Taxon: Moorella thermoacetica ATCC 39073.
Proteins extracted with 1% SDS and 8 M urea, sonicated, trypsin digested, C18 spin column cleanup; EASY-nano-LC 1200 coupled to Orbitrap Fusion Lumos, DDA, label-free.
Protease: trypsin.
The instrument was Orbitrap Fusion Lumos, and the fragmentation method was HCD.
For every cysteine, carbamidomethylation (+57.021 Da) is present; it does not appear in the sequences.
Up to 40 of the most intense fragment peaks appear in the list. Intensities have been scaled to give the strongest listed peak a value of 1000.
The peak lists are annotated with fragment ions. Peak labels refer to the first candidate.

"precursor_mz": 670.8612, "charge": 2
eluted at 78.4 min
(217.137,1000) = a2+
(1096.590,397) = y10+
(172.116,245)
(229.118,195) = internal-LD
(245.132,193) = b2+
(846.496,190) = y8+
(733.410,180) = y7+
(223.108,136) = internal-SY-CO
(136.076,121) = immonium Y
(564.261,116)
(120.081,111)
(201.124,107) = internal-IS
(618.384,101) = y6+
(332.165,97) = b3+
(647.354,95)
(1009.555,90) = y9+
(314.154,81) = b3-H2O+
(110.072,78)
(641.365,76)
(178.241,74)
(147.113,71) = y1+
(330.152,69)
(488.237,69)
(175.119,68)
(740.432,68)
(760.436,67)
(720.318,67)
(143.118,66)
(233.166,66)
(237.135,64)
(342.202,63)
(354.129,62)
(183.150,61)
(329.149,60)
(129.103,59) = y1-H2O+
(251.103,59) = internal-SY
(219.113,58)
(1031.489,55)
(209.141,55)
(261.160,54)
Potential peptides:
1. MISYLDTSALVK - 0.99
Modified residues: none; Elemental formula: C60H101N13O19S; Calculated monoisotopic mass: 1339.7057 Da; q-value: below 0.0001; From protein: PIN domain-containing protein (Moth_2207, Q2RGE3); Precursor neutral mass: 1339.708 Da